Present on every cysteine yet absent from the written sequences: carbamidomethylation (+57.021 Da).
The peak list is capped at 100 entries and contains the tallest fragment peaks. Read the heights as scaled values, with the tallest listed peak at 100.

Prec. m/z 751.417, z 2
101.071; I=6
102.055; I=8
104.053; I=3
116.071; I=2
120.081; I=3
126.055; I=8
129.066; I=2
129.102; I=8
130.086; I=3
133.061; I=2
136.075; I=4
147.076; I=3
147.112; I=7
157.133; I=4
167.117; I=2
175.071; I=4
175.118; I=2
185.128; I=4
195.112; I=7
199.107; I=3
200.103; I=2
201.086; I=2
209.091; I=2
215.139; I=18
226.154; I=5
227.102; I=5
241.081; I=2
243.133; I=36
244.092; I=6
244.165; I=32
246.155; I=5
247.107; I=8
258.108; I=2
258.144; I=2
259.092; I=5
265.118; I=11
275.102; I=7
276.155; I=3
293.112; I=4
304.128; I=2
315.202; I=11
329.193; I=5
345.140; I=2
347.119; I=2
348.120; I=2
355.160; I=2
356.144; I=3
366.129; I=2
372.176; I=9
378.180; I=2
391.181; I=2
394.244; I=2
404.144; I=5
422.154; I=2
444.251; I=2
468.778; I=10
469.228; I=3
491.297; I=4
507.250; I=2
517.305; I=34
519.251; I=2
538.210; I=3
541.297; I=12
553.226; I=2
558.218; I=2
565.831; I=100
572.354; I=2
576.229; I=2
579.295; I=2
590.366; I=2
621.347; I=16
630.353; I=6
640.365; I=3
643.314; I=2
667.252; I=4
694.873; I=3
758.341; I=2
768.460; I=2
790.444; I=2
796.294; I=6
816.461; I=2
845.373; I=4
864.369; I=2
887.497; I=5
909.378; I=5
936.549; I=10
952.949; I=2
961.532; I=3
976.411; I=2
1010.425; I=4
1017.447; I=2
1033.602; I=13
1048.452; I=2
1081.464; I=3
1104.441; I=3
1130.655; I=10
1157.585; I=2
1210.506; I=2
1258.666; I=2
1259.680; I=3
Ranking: {"IEEPPPAKVPEAPK": 0.99}
Modified residues: none
Theoretical neutral mass: 1500.8188 Da
Cleavages seen: 11 of 13
Source protein: Titin (TTN, Q8WZ42)
Protein positions: 10499-10512
Species: Homo sapiens
Residues whose order the peaks leave open: P6-A7, P10-E11
Peaks accounted for: Imm-E at 102.055, y1-H2O at 129.102, y1-NH3 at 130.086, y1 at 147.112, PP-CO internal at 167.117, PP internal at 195.112, EP-CO internal at 199.107, EA internal at 201.086, EP-H2O internal at 209.091, a2 at 215.139, y2-H2O at 226.154, EP internal at 227.102, EE-H2O internal at 241.081, b2 at 243.133, y2 at 244.165, EE internal at 259.092, y3 at 315.202, EEP internal at 356.144, b3 at 372.176, PPAK internal at 394.244, y9²⁺ at 468.778, b4 at 469.228, PPPAK internal at 491.297, y10²⁺ at 517.305, y5 at 541.297, y11²⁺ at 565.831, PPPAKV internal at 590.366, y12-H2O²⁺ at 621.347, y12²⁺ at 630.353, y6 at 640.365, y13²⁺ at 694.873, y7 at 768.460, y9 at 936.549, b9 at 961.532, y10 at 1033.602, y11 at 1130.655, b12 at 1258.666, b12 M+1 at 1259.680

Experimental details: Sampled organism(s): Homo sapiens. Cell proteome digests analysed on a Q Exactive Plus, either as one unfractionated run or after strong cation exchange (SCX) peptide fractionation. Experimental condition: method: strong cation exchange fractionation; extract: strong cation exchange peptide fraction; fraction: SCX fraction 3. Peptides were generated by digestion with trypsin. Ion dissociation was performed by HCD.